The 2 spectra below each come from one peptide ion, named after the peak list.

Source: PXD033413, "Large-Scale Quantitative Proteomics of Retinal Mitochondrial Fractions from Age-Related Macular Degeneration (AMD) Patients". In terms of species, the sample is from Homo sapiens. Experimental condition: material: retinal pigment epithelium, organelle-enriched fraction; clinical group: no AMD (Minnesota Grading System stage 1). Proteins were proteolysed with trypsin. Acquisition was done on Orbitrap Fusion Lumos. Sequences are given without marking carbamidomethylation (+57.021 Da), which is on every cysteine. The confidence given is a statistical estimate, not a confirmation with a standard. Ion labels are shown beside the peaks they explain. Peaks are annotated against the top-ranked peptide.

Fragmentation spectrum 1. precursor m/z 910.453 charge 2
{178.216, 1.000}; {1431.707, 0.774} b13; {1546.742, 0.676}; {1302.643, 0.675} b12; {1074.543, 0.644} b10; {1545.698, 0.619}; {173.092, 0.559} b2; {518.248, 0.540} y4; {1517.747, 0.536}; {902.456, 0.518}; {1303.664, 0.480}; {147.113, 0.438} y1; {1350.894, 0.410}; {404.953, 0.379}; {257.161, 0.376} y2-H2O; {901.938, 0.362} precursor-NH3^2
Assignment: TAVSSELRTEVEENQK
Estimated probability: 90%
Monoisotopic mass: 1818.8959 Da
Share of listed intensity explained: 49%
Taxon: Homo sapiens
Measured neutral mass: 1818.891 Da

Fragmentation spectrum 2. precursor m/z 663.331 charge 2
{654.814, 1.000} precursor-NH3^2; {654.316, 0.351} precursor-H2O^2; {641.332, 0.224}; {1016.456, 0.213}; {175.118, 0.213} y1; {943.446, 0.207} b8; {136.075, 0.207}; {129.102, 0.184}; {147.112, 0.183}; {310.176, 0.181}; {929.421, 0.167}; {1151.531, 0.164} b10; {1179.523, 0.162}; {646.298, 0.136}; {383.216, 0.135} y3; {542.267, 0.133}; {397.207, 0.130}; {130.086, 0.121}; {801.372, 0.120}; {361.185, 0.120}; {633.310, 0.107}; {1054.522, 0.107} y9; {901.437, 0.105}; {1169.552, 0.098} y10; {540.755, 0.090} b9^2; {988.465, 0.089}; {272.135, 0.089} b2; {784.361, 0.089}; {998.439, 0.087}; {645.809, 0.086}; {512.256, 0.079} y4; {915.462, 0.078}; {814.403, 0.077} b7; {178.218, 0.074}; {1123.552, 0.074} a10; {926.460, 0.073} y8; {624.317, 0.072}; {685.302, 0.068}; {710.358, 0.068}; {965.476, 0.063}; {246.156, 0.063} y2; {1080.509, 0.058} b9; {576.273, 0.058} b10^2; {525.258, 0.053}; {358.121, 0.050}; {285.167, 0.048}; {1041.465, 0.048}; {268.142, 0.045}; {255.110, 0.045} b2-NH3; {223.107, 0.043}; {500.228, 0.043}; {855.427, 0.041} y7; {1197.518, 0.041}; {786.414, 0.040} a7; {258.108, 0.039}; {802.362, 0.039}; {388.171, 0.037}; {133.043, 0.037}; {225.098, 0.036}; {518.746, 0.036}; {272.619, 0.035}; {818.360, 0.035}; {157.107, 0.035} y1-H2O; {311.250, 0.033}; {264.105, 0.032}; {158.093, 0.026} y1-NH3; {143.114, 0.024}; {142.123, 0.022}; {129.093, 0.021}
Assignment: RDQALTEEHAR
Estimated probability: 99%
Monoisotopic mass: 1324.6484 Da
Share of listed intensity explained: 43%
Taxon: Homo sapiens
Measured neutral mass: 1324.647 Da
Further peaks fit a co-eluting peptide: QRQEVCQSYK [z=2] - y1 147.112, b2 285.167, y2 310.176, y3 397.207, b4 542.267, b5 641.332, y6 784.361, b7 929.421, b8 1016.456, y8 1041.465, b9 1179.523